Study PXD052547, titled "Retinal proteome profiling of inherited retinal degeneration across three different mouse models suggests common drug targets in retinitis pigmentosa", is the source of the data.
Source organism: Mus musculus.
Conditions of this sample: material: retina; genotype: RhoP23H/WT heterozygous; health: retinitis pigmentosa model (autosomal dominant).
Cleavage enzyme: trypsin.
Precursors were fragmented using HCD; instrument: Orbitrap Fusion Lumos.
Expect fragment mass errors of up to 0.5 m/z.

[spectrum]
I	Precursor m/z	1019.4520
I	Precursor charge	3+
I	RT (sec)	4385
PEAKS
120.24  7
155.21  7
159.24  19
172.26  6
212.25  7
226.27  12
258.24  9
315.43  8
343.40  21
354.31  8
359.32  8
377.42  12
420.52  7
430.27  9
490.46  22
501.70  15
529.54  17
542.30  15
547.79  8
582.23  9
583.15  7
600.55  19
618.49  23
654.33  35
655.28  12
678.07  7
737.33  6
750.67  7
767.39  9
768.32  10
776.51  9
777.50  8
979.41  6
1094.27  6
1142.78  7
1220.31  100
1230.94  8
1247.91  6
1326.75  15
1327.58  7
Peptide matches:
1) STSGPGMPMNWPQFEEWN(deam)PDLPHTTAK | moderate
2) STSGPGMPMN(deam)WPQFEEWNPDLPHTTAK | very low
3) STSGPGMPMNWPQ(deam)FEEWNPDLPHTTAK | very low
The fragments leave the site open.
Protein: Protein kinase C and casein kinase substrate in neurons protein 1 (Pacsin1, Q61644)
Measured neutral mass: 3055.334 Da
Explained peaks under the best match: {"654.33": "y6+", "767.39": "y7+", "979.41": "y9+", "490.46": "y9++", "547.79": "y10++", "1220.31": "y20++", "430.27": "b5+", "618.49": "b7+", "258.24": "b3-H2O+", "120.24": "Imm-F", "159.24": "Imm-W", "655.28": "y6+ isotope"}